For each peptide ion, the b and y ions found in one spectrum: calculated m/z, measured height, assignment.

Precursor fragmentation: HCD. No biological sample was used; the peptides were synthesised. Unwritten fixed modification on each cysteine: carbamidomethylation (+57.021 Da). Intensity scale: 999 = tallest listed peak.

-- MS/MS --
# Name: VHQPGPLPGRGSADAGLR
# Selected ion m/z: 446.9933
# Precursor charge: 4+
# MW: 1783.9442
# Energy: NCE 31
|| Mass || RA || Annotation ||
|| 175.119 || 87 || y1 ||
|| 231.627 || 16 || b4 2+ ||
|| 237.135 || 60 || b2 ||
|| 260.137 || 65 || b5 2+ ||
|| 266.148 || 9 || y5 2+ ||
|| 288.203 || 10 || y2 ||
|| 308.664 || 63 || b6 2+ ||
|| 345.224 || 32 || y3 ||
|| 352.856 || 47 || y11 3+ ||
|| 365.193 || 155 || b3 ||
|| 395.216 || 8 || b12 3+ ||
|| 416.262 || 166 || y4 ||
|| 422.902 || 11 || y13 3+ ||
|| 441.909 || 20 || y14 3+ ||
|| 451.744 || 11 || y9 2+ ||
|| 480.254 || 55 || y10 2+ ||
|| 519.267 || 320 || b5 ||
|| 528.781 || 999 || y11 2+ ||
|| 531.289 || 24 || y5 ||
|| 585.323 || 53 || y12 2+ ||
|| 592.320 || 7 || b12 2+ ||
|| 602.326 || 16 || y6 ||
|| 616.320 || 15 || b6 ||
|| 633.849 || 84 || y13 2+ ||
|| 662.360 || 15 || y14 2+ ||
|| 689.358 || 12 || y7 ||
|| 729.404 || 12 || b7 ||
|| 746.379 || 42 || y8 ||

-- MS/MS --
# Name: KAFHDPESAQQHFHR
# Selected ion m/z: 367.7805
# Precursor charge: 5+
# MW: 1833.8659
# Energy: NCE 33
|| Mass || RA || Annotation ||
|| 156.593 || 11 || y2 2+ ||
|| 175.119 || 999 || y1 ||
|| 200.139 || 13 || b2 ||
|| 230.127 || 41 || y3 2+ ||
|| 242.637 || 77 || b4 2+ ||
|| 298.656 || 386 || y4 2+ ||
|| 300.150 || 368 || b5 2+ ||
|| 312.178 || 797 || y2 ||
|| 347.208 || 52 || b3 ||
|| 348.677 || 216 || b6 2+ ||
|| 362.686 || 36 || y5 2+ ||
|| 413.198 || 239 || b7 2+ ||
|| 426.715 || 49 || y6 2+ ||
|| 456.714 || 79 || b8 2+ ||
|| 459.246 || 999 || y3 ||
|| 462.233 || 104 || y7 2+ ||
|| 484.267 || 126 || b4 ||
|| 492.233 || 22 || b9 2+ ||
|| 505.749 || 64 || y8 2+ ||
|| 570.271 || 17 || y9 2+ ||
|| 596.305 || 412 || y4 ||
|| 599.294 || 477 || b5 ||
|| 724.364 || 104 || y5 ||
|| 818.374 || 16 || y13 2+ ||
|| 825.389 || 20 || b7 ||
|| 852.422 || 19 || y6 ||

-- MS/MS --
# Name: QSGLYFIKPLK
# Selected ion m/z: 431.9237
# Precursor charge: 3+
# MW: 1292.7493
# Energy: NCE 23
|| Mass || RA || Annotation ||
|| 147.113 || 102 || y1 ||
|| 216.098 || 28 || b2 ||
|| 243.176 || 28 || y4 2+ ||
|| 260.197 || 19 || y2 ||
|| 273.119 || 5 || b3 ||
|| 299.718 || 51 || y5 2+ ||
|| 357.250 || 194 || y3 ||
|| 373.252 || 261 || y6 2+ ||
|| 386.203 || 16 || b4 ||
|| 454.784 || 999 || y7 2+ ||
|| 485.345 || 153 || y4 ||
|| 511.326 || 128 || y8 2+ ||
|| 539.837 || 583 || y9 2+ ||
|| 549.267 || 13 || b5 ||
|| 574.329 || 59 || b10 2+ ||
|| 583.353 || 227 || y10 2+ ||
|| 598.429 || 206 || y5 ||
|| 696.335 || 9 || b6 ||
|| 745.497 || 143 || y6 ||
|| 809.419 || 4 || b7 ||
|| 908.560 || 67 || y7 ||

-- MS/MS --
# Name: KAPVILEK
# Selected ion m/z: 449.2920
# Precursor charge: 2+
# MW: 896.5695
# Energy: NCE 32
|| Mass || RA || Annotation ||
|| 147.113 || 191 || y1 ||
|| 200.139 || 180 || b2 ||
|| 276.155 || 119 || y2 ||
|| 349.726 || 521 || y6 2+ ||
|| 385.245 || 9 || y7 2+ ||
|| 389.239 || 270 || y3 ||
|| 396.261 || 16 || b4 ||
|| 502.324 || 284 || y4 ||
|| 509.345 || 55 || b5 ||
|| 601.392 || 119 || y5 ||
|| 622.429 || 31 || b6 ||
|| 698.445 || 999 || y6 ||
|| 751.471 || 30 || b7 ||
|| 769.482 || 298 || y7 ||

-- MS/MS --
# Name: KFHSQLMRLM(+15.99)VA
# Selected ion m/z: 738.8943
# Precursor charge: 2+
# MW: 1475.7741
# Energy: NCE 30
|| Mass || RA || Annotation ||
|| 276.171 || 151 || b2 ||
|| 413.230 || 332 || b3 ||
|| 500.262 || 67 || b4 ||
|| 571.319 || 74 || b9 2+ ||
|| 601.313 || 999 || y10 2+ ||
|| 605.344 || 115 || y5 ||
|| 628.320 || 90 || b5 ||
|| 644.836 || 444 || b10 2+ ||
|| 674.847 || 132 || y11 2+ ||
|| 694.370 || 225 || b11 2+ ||
|| 736.384 || 193 || y6 ||
|| 741.404 || 83 || b6 ||
|| 849.469 || 191 || y7 ||
|| 977.527 || 240 || y8 ||
|| 1064.559 || 593 || y9 ||
|| 1201.618 || 167 || y10 ||

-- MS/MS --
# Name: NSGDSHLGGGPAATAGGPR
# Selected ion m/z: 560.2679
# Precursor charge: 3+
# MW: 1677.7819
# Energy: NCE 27
|| Mass || RA || Annotation ||
|| 175.119 || 31 || y1 ||
|| 202.082 || 299 || b2 ||
|| 229.130 || 34 || y5 2+ ||
|| 272.172 || 46 || y2 ||
|| 279.653 || 169 || y6 2+ ||
|| 329.193 || 102 || y3 ||
|| 386.215 || 849 || y4 ||
|| 399.217 || 180 || y9 2+ ||
|| 427.728 || 37 || y10 2+ ||
|| 441.689 || 60 || b10 2+ ||
|| 457.252 || 657 || y5 ||
|| 490.215 || 75 || b11 2+ ||
|| 525.734 || 279 || b12 2+ ||
|| 558.299 || 943 || y6 ||
|| 561.252 || 230 || b13 2+ ||
|| 611.776 || 86 || b14 2+ ||
|| 629.337 || 576 || y7 ||
|| 653.337 || 208 || y15 2+ ||
|| 700.374 || 259 || y8 ||
|| 710.850 || 238 || y16 2+ ||
|| 739.361 || 999 || y17 2+ ||
|| 768.327 || 70 || b8 ||
|| 782.877 || 458 || y18 2+ ||
|| 797.426 || 90 || y9 ||
|| 882.370 || 375 || b10 ||
|| 968.491 || 184 || y12 ||
|| 1050.460 || 71 || b12 ||
|| 1121.497 || 55 || b13 ||

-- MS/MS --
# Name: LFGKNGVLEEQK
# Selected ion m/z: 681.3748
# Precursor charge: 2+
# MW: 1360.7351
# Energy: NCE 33
|| Mass || RA || Annotation ||
|| 147.113 || 328 || y1 ||
|| 261.160 || 274 || b2 ||
|| 275.171 || 286 || y2 ||
|| 318.181 || 100 || b3 ||
|| 404.214 || 194 || y3 ||
|| 446.276 || 43 || b4 ||
|| 522.788 || 134 || y9 2+ ||
|| 533.257 || 323 || y4 ||
|| 544.293 || 44 || b10 2+ ||
|| 551.299 || 500 || y10 2+ ||
|| 560.319 || 113 || b5 ||
|| 624.833 || 520 || y11 2+ ||
|| 646.341 || 479 || y5 ||
|| 716.409 || 155 || b7 ||
|| 745.409 || 71 || y6 ||
|| 802.430 || 485 || y7 ||
|| 829.493 || 41 || b8 ||
|| 916.473 || 999 || y8 ||
|| 958.536 || 57 || b9 ||
|| 1044.568 || 131 || y9 ||
|| 1087.578 || 120 || b10 ||
|| 1101.590 || 769 || y10 ||
|| 1248.658 || 105 || y11 ||

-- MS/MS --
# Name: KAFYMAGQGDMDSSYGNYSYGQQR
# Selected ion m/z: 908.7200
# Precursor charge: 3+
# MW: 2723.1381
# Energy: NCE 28
|| Mass || RA || Annotation ||
|| 175.119 || 106 || y1 ||
|| 200.139 || 34 || b2 ||
|| 303.178 || 166 || y2 ||
|| 347.208 || 75 || b3 ||
|| 431.236 || 88 || y3 ||
|| 451.212 || 18 || y7 2+ ||
|| 488.258 || 609 || y4 ||
|| 510.271 || 120 || b4 ||
|| 535.242 || 65 || b10 2+ ||
|| 618.276 || 62 || y10 2+ ||
|| 641.312 || 204 || b5 ||
|| 651.321 || 524 || y5 ||
|| 658.276 || 65 || b12 2+ ||
|| 701.792 || 38 || b13 2+ ||
|| 712.349 || 263 || b6 ||
|| 738.353 || 999 || y6 ||
|| 745.308 || 23 || b14 2+ ||
|| 769.370 || 70 || b7 ||
|| 855.350 || 42 || b16 2+ ||
|| 897.429 || 153 || b8 ||
|| 901.416 || 459 || y7 ||
|| 912.372 || 29 || b17 2+ ||
|| 954.450 || 43 || b9 ||
|| 993.904 || 105 || b18 2+ ||
|| 1015.459 || 288 || y8 ||
|| 1037.419 || 41 || b19 2+ ||
|| 1069.477 || 183 || b10 ||
|| 1072.481 || 819 || y9 ||
|| 1200.518 || 78 || b11 ||
|| 1235.544 || 222 || y10 ||
|| 1315.545 || 117 || b12 ||
|| 1322.576 || 102 || y11 ||
|| 1402.577 || 59 || b13 ||
|| 1409.608 || 66 || y12 ||
|| 1489.609 || 115 || b14 ||
|| 1524.635 || 38 || y13 ||
|| 1652.672 || 32 || b15 ||

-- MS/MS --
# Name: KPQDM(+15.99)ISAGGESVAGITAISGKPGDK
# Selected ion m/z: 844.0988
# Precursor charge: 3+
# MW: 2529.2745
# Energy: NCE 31
|| Mass || RA || Annotation ||
|| 147.113 || 162 || y1 ||
|| 226.155 || 160 || b2 ||
|| 401.227 || 122 || y8 2+ ||
|| 416.214 || 845 || y4 ||
|| 436.745 || 113 || y9 2+ ||
|| 469.241 || 109 || b4 ||
|| 472.729 || 86 || b9 2+ ||
|| 487.269 || 999 || y10 2+ ||
|| 501.240 || 121 || b10 2+ ||
|| 544.309 || 119 || y5 ||
|| 565.761 || 263 || b11 2+ ||
|| 572.322 || 132 || y12 2+ ||
|| 601.330 || 263 || y6 ||
|| 607.841 || 214 || y13 2+ ||
|| 609.277 || 330 || b12 2+ ||
|| 658.811 || 92 || b13 2+ ||
|| 688.362 || 805 || y7 ||
|| 694.330 || 106 || b14 2+ ||
|| 722.840 || 265 || b15 2+ ||
|| 729.360 || 181 || b6 ||
|| 779.383 || 144 || b16 2+ ||
|| 801.446 || 670 || y8 ||
|| 829.906 || 95 || b17 2+ ||
|| 865.425 || 81 || b18 2+ ||
|| 872.484 || 523 || y9 ||
|| 887.429 || 191 || b8 ||
|| 944.451 || 174 || b9 ||
|| 973.531 || 877 || y10 ||
|| 1001.472 || 143 || b10 ||
|| 1086.615 || 135 || y11 ||
|| 1143.637 || 604 || y12 ||
|| 1214.674 || 474 || y13 ||
|| 1217.547 || 271 || b12 ||
|| 1316.615 || 164 || b13 ||
|| 1387.652 || 194 || b14 ||
|| 1444.674 || 159 || b15 ||

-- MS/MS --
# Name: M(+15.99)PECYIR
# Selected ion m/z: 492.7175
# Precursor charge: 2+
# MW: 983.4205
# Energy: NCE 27
|| Mass || RA || Annotation ||
|| 175.119 || 640 || y1 ||
|| 245.095 || 228 || b2 ||
|| 288.203 || 592 || y2 ||
|| 306.152 || 11 || y4 2+ ||
|| 370.673 || 18 || y5 2+ ||
|| 374.138 || 143 || b3 ||
|| 419.200 || 999 || y6 2+ ||
|| 451.266 || 312 || y3 ||
|| 534.169 || 27 || b4 ||
|| 611.297 || 738 || y4 ||
|| 697.232 || 39 || b5 ||
|| 740.340 || 757 || y5 ||
|| 810.316 || 24 || b6 ||
|| 837.392 || 898 || y6 ||

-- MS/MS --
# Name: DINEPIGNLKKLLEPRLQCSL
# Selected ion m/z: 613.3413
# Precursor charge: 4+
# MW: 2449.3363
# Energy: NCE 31
|| Mass || RA || Annotation ||
|| 132.102 || 626 || y1 ||
|| 219.134 || 233 || y2 ||
|| 229.118 || 434 || b2 ||
|| 343.161 || 168 || b3 ||
|| 379.165 || 84 || y3 ||
|| 437.234 || 31 || y7 2+ ||
|| 472.204 || 83 || b4 ||
|| 547.796 || 31 || b10 2+ ||
|| 590.342 || 24 || y15 3+ ||
|| 611.019 || 28 || b16 3+ ||
|| 660.387 || 999 || y17 3+ ||
|| 668.385 || 38 || b12 2+ ||
|| 678.887 || 26 || y11 2+ ||
|| 703.401 || 65 || y18 3+ ||
|| 741.416 || 396 || y19 3+ ||
|| 742.935 || 31 || y12 2+ ||
|| 744.744 || 65 || b19 3+ ||
|| 773.755 || 88 || b20 3+ ||
|| 789.448 || 33 || b14 2+ ||
|| 873.461 || 158 || y7 ||
|| 885.009 || 187 || y15 2+ ||
|| 916.025 || 37 || b16 2+ ||
|| 941.551 || 72 || y16 2+ ||
|| 990.077 || 579 || y17 2+ ||
|| 1002.504 || 61 || y8 ||
|| 1115.588 || 42 || y9 ||
|| 1116.612 || 35 || b19 2+ ||

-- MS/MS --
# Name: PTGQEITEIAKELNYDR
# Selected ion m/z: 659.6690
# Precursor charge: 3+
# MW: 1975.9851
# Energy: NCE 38
|| Mass || RA || Annotation ||
|| 175.119 || 999 || y1 ||
|| 199.108 || 402 || b2 ||
|| 256.129 || 79 || b3 ||
|| 290.146 || 81 || y2 ||
|| 384.188 || 154 || b4 ||
|| 453.209 || 97 || y3 ||
|| 469.241 || 116 || y7 2+ ||
|| 504.759 || 69 || y8 2+ ||
|| 513.230 || 321 || b5 ||
|| 561.301 || 91 || y9 2+ ||
|| 567.252 || 398 || y4 ||
|| 625.822 || 80 || y10 2+ ||
|| 626.314 || 150 || b6 ||
|| 676.346 || 181 || y11 2+ ||
|| 680.336 || 555 || y5 ||
|| 727.362 || 104 || b7 ||
|| 732.888 || 80 || y12 2+ ||
|| 797.410 || 93 || y13 2+ ||
|| 809.379 || 827 || y6 ||
|| 856.405 || 94 || b8 ||
|| 889.950 || 106 || y15 2+ ||
|| 937.474 || 611 || y7 ||
|| 940.473 || 145 || y16 2+ ||
|| 969.489 || 80 || b9 ||
|| 1008.511 || 874 || y8 ||
|| 1121.595 || 369 || y9 ||
|| 1250.638 || 182 || y10 ||
|| 1351.685 || 490 || y11 ||
|| 1464.769 || 112 || y12 ||

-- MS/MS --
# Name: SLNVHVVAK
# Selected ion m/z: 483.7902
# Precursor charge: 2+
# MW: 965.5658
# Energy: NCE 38
|| Mass || RA || Annotation ||
|| 147.113 || 999 || y1 ||
|| 201.123 || 943 || b2 ||
|| 218.150 || 728 || y2 ||
|| 277.176 || 119 || y5 2+ ||
|| 315.166 || 441 || b3 ||
|| 317.218 || 635 || y3 ||
|| 326.711 || 64 || y6 2+ ||
|| 414.235 || 133 || b4 ||
|| 416.287 || 395 || y4 ||
|| 551.294 || 516 || b5 ||
|| 553.346 || 851 || y5 ||
|| 650.362 || 346 || b6 ||
|| 652.414 || 314 || y6 ||
|| 749.430 || 199 || b7 ||
|| 766.457 || 514 || y7 ||

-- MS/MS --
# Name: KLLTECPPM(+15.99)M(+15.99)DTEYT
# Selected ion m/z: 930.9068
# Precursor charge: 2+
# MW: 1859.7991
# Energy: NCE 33
|| Mass || RA || Annotation ||
|| 120.066 || 142 || y1 ||
|| 242.186 || 139 || b2 ||
|| 283.129 || 748 || y2 ||
|| 355.270 || 467 || b3 ||
|| 412.171 || 31 || y3 ||
|| 421.726 || 62 || b7 2+ ||
|| 456.318 || 179 || b4 ||
|| 470.252 || 88 || b8 2+ ||
|| 543.770 || 98 || b9 2+ ||
|| 585.361 || 377 || b5 ||
|| 617.287 || 79 || b10 2+ ||
|| 674.801 || 46 || b11 2+ ||
|| 725.325 || 95 || b12 2+ ||
|| 745.391 || 999 || b6 ||
|| 789.846 || 23 || b13 2+ ||
|| 842.444 || 171 || b7 ||
|| 939.497 || 51 || b8 ||
|| 1019.370 || 26 || y8 ||
|| 1086.532 || 146 || b9 ||
|| 1116.422 || 166 || y9 ||
|| 1233.568 || 31 || b10 ||
|| 1348.595 || 19 || b11 ||